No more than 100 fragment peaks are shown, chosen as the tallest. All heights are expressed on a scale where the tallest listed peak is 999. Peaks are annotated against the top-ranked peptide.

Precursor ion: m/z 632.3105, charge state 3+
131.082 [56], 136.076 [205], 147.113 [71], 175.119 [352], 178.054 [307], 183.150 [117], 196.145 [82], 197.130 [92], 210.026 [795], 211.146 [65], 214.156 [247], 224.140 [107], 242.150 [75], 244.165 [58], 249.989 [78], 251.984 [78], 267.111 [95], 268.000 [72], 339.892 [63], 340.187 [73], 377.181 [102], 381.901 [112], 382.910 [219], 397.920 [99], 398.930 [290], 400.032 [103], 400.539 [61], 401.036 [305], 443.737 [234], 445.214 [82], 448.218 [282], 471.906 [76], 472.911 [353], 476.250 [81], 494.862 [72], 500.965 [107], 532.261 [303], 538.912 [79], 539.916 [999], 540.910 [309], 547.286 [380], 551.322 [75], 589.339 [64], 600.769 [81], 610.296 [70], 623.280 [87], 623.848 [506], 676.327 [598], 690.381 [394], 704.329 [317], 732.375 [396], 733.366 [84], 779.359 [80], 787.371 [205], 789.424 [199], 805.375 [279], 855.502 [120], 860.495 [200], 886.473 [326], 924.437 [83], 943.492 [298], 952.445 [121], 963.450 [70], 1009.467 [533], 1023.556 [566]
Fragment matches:
175.119	y1+
377.181	y3+
448.218	y4+
547.286	y5+
676.327	y6+
789.424	y7+
886.473	y8+
443.737	y8++
943.492	y9+
704.329	b6+
805.375	b7+
952.445	b8+
1009.467	b9+
610.296	b11++
787.371	b7-H2O+
340.187	int PIE
Proposed sequence: TRTETDTFGPIEVASDR (confident)
Molecular formula: C79H127N23O31 | Theoretical neutral mass: 1893.9068 Da | Intensity explained: 32% | Bonds covered: 10 of 16 | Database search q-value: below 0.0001 | Measured neutral mass: 1893.910 Da | Order not shown by the fragments: T1-D6, S15-D16
Another precursor seems to contribute: QLYGLTIATER, charge 2, m/z 632.85; its peaks: b2+ 242.150, y4+ 476.250, y5+ 589.339, y6+ 690.381, b8+ 860.495, y9+ 1023.556

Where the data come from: Protein cleavage by trypsin. The experiment used Q Exactive as its mass spectrometer.